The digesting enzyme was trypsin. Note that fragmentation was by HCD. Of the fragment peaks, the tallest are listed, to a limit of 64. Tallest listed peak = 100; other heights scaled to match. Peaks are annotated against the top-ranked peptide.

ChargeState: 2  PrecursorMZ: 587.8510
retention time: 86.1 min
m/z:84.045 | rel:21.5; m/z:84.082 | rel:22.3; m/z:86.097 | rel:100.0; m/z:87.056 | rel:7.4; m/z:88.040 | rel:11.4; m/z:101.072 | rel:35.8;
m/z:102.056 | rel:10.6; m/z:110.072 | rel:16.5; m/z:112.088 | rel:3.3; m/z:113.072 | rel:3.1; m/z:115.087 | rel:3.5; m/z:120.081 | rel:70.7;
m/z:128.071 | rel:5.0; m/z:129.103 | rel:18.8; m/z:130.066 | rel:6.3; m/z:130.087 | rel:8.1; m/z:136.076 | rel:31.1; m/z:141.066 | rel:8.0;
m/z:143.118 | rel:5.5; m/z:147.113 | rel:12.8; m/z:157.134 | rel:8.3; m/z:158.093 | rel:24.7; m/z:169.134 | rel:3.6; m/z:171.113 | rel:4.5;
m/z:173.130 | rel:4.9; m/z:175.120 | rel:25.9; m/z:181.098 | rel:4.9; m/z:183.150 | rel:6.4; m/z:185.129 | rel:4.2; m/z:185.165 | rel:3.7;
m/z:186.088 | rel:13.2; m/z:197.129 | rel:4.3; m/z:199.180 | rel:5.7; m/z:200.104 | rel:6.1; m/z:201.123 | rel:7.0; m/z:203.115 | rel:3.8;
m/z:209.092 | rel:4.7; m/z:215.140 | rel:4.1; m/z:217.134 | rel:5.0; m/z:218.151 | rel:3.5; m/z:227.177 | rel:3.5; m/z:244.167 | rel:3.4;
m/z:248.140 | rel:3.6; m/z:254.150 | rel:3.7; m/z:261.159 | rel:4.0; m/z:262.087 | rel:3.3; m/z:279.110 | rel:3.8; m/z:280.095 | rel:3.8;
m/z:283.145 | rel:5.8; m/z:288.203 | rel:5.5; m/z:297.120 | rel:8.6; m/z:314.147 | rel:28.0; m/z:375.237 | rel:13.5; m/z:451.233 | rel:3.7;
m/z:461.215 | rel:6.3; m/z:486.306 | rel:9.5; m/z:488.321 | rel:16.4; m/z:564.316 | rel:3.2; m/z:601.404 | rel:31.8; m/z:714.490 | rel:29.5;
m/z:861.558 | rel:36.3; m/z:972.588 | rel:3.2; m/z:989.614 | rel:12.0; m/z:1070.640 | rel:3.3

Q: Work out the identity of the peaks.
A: 175.12: y1 | 288.20: y2 | 375.24: y3 | 488.32: y4 | 601.40: y5 | 714.49: y6 | 861.56: y7 | 989.61: y8 | 186.09: b2 | 314.15: b3 | 461.22: b4 | 972.59: y8-NH3 | 486.31: y8-H2O^2 | 297.12: b3-NH3 | 87.06: a1 | 158.09: a2 | 173.13: internal IS-CO | 199.18: internal II-CO | 200.10: internal AQ | 201.12: internal IS | 227.18: internal II | 261.16: internal FI | 84.05: imm Q-NH3 | 86.10: imm L/I | 101.07: imm Q | 112.09: imm R-NH3 | 120.08: imm F

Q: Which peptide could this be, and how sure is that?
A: NAQFIIISLR
Estimated confidence: 0.99

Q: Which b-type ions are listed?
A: b2, b3 and b4.

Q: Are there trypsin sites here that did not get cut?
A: There are none.

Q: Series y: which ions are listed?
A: y1, y2, y3, y4, y5, y6, y7 and y8.

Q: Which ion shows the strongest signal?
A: The ion imm L/I gives the peak at m/z 86.097; it corresponds to the immonium ion of leucine or isoleucine.